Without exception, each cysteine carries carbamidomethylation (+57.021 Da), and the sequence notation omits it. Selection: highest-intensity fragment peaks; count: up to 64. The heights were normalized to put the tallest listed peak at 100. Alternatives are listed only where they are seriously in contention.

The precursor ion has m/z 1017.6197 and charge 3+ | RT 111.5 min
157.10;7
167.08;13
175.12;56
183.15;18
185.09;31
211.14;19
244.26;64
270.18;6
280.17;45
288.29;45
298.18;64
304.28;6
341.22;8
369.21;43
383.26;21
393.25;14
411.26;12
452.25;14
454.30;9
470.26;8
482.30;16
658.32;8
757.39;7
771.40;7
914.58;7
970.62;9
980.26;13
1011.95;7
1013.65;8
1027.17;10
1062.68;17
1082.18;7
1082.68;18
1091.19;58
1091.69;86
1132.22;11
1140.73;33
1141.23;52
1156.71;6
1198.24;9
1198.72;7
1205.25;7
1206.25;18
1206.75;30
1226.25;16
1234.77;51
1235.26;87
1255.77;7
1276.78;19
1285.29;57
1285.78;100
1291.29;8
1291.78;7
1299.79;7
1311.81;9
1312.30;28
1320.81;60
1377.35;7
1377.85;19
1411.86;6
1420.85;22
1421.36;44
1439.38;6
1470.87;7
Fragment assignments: internal VG 157.10 | internal PS-H2O 167.08 | y1+ 175.12 | a2+ 183.15 | internal PS 185.09 | b2+ 211.14 | a3+ 270.18 | b3-H2O+ 280.17 | b3+ 298.18 | internal VGAL 341.22 | internal PSIA 369.21 | a4+ 383.26 | b4-H2O+ 393.25 | b4+ 411.26 | a5+ 454.30 | internal PSIAT 470.26 | b5+ 482.30 | b8+ 771.40 | y17++ 970.62 | precursor-NH3+++ 1011.95 | y18++ 1027.17 | y19++ 1062.68 | y20-NH3++ 1082.68 | y20++ 1091.19 | y20++ isotope 1091.69 | y21-NH3++ 1132.22 | y21++ 1140.73 | y21++ isotope 1141.23 | y22++ 1206.25 | y22++ isotope 1206.75 | y23-NH3++ 1226.25 | y23++ 1234.77 | y23++ isotope 1235.26 | y24-NH3++ 1276.78 | y24++ 1285.29 | y24++ isotope 1285.78 | y25-H2O++ 1311.81 | y25-NH3++ 1312.30 | y25++ 1320.81 | y26++ 1377.35 | y26++ isotope 1377.85 | y27-H2O++ 1411.86 | y27++ 1420.85 | y27++ isotope 1421.36 | y13-NH3+ 1470.87
Candidate: IPSIATGMVGALLLLLVVALGIGLFMRRR (fairly high)
Modifications: none
Monoisotopic mass: 3049.8388 Da
Mass error: -0.5 ppm
Protein match: Epidermal growth factor receptor (EGFR, P00533)

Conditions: The sample was taken from Homo sapiens. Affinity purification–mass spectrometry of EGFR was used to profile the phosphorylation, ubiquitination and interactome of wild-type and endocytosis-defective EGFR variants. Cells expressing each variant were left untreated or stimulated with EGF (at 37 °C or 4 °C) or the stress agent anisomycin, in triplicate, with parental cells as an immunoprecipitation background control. Sample conditions: material: cells; genotype: wild type EGFR; extract: EGFR immunoprecipitate; method: AP-MS, Q Exactive. Digestion was done with trypsin. These are HCD spectra.